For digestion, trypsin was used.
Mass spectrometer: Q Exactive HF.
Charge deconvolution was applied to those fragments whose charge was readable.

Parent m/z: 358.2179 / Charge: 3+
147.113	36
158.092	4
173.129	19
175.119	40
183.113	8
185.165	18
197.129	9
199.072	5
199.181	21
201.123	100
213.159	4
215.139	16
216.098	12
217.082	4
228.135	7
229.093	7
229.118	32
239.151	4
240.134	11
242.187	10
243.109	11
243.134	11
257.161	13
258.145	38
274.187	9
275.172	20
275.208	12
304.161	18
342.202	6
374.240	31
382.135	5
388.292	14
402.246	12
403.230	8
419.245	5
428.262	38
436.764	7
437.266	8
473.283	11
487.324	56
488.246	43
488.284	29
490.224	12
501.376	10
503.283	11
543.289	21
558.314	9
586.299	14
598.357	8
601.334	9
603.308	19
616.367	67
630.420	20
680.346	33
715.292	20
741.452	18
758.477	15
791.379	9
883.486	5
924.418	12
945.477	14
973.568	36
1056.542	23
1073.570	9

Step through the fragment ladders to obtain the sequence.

Converting the precursor at m/z 358.2179 (3+) to neutral mass gives 1071.632 Da.

The y-ion series, read from the C-terminus, with a start of 19.018 (water plus a proton):
y1 147.113: +128.095 = K
y2 275.208: +128.095 = K
y3 388.292: +113.084 = L/I
y4 501.376: +113.084 = L/I
y5 630.420: +129.044 = E
y6 758.477: +128.057 = Q
y8 973.568: +215.091 = a mass that would fit N + T, or Q + S
What remains between the final y ion and the whole peptide (MH+)? 99.07 = V

Partial sequence: V<215.091>QELLKK. L is written for L/I.

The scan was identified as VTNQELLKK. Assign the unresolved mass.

The gap of 215.091 is TN, calculated 215.091.
Its calculated mass is 1071.629 Da, and the precursor gives 1071.632.

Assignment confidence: 99%
Fragment annotation:
  147.113 y1
  275.208 y2
  388.292 y3
  501.376 y4
  630.420 y5
  758.477 y6
  436.764 y7^2+
  973.568 y8
  201.123 b2
  741.452 y6-NH3
  183.113 b2-H2O
  173.129 a2